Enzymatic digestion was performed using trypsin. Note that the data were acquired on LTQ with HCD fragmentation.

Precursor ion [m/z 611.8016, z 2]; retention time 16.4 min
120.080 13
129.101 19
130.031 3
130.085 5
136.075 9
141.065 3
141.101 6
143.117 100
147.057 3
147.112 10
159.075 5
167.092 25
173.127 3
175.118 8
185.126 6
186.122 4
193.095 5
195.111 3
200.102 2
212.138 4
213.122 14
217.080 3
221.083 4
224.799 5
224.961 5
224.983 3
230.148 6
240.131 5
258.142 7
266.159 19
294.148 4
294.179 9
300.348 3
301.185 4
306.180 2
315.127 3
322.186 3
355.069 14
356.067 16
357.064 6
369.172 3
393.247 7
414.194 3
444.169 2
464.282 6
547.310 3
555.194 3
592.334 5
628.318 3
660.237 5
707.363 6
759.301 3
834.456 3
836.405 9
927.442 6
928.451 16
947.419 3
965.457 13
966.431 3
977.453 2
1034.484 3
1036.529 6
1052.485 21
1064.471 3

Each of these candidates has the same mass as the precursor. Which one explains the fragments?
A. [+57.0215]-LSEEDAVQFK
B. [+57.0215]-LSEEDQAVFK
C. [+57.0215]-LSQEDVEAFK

Best fit: B

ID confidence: probable, 85%
Ions assigned: 120.080 -> immonium F; 129.101 -> y1-H2O; 130.085 -> y1-NH3; 143.117 -> a1; 147.112 -> y1; 200.102 -> internal-QA; 217.080 -> internal-SE; 230.148 -> a2; 240.131 -> b2-H2O; 258.142 -> b2; 294.179 -> y2; 315.127 -> internal-DQA; 369.172 -> b3-H2O; 393.247 -> y3; 414.194 -> internal-DQAV; 444.169 -> internal-EDQA; 464.282 -> y4; 592.334 -> y5; 707.363 -> y6; 759.301 -> b6; 836.405 -> y7; 947.419 -> y8-H2O; 965.457 -> y8; 1034.484 -> y9-H2O; 1052.485 -> y9